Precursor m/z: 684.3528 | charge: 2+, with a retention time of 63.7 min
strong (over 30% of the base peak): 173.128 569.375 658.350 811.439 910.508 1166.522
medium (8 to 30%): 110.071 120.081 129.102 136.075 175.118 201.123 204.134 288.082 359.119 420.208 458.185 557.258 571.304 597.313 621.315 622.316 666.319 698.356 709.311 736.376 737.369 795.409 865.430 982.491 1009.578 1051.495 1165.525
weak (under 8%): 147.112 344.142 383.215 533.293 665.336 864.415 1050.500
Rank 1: DGDAVVLTVDHAR
Probability: 99%
PTMs: none
Formula: C57H94N18O21
Precursor mass error: +5.1 ppm
Matched intensity: 34%
Backbone bonds with an ion: 8 of 12
Precursor neutral mass: 1366.691 Da
Order not fixed by the main ion series: D1-D3, V9-D10, H11-A12
Assignments:
* 110.07 = imm(H)
* 175.12 = y1
* 288.08 = b3
* 359.12 = b4
* 383.22 = y3
* 458.19 = b5
* 557.26 = b6
* 597.31 = y5
* 698.36 = y6
* 811.44 = y7
* 910.51 = y8
* 1009.58 = y9

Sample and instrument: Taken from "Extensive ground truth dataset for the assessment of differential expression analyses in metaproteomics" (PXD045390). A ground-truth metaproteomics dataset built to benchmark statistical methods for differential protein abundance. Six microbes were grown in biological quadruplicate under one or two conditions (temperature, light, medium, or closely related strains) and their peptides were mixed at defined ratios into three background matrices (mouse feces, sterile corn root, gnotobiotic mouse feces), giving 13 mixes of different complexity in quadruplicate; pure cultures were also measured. The protease used was trypsin. Fragmentation by HCD; spectra measured on Orbitrap Exploris 480.